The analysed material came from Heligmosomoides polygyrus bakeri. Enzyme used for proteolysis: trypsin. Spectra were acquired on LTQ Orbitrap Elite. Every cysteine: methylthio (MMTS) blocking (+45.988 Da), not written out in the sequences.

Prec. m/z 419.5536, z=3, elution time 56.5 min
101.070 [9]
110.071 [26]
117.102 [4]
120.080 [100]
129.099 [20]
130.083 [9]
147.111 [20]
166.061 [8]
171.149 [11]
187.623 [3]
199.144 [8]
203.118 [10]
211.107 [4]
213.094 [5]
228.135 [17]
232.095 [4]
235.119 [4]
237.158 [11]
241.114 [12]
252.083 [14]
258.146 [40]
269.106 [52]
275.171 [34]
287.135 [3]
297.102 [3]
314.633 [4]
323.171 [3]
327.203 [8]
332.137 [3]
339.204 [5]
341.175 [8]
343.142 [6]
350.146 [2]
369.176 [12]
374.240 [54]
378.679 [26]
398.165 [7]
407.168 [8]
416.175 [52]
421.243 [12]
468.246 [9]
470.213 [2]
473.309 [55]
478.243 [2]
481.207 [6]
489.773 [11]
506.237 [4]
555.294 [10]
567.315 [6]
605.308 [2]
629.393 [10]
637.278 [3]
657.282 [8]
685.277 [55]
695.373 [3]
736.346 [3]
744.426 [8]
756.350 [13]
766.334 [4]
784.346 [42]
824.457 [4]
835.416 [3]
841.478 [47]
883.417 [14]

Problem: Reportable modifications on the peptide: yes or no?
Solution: None to report.

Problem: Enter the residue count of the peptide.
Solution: A total of 11 residues.

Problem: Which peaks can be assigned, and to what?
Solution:
m/z 147.111: y1+
m/z 275.171: y2+
m/z 374.240: y3+
m/z 187.623: y3++
m/z 473.309: y4+
m/z 237.158: y4++
m/z 629.393: y6+
m/z 744.426: y7+
m/z 841.478: y8+
m/z 421.243: y8++
m/z 489.773: y9++
m/z 555.294: y10++
m/z 416.175: b3+
m/z 314.633: b5++
m/z 685.277: b6+
m/z 343.142: b6++
m/z 784.346: b7+
m/z 883.417: b8+
m/z 258.146: y2-NH3+
m/z 824.457: y8-NH3+
m/z 398.165: b3-H2O+
m/z 766.334: b7-H2O+
m/z 657.282: a6+
m/z 756.350: a7+
m/z 171.149: int VV-CO
m/z 199.144: int VV
m/z 228.135: int VQ
m/z 235.119: int HP
m/z 241.114: int MH-CO
m/z 269.106: int MH
m/z 327.203: int VVQ
m/z 350.146: int HPD
m/z 369.176: int PDGV
m/z 407.168: int HPDG
m/z 468.246: int PDGVV
m/z 567.315: int PDGVVV
m/z 101.070: imm(Q)
m/z 110.071: imm(H)
m/z 120.080: imm(F)

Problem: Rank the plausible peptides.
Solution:
1. FMHPDGVVVQK [confident, 99%]

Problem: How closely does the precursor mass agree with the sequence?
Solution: Taking 419.5534 as the calculated m/z, the error equals +0.5 ppm.

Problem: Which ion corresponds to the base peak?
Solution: What appears at m/z 120.080 is imm(F), namely the immonium ion of phenylalanine.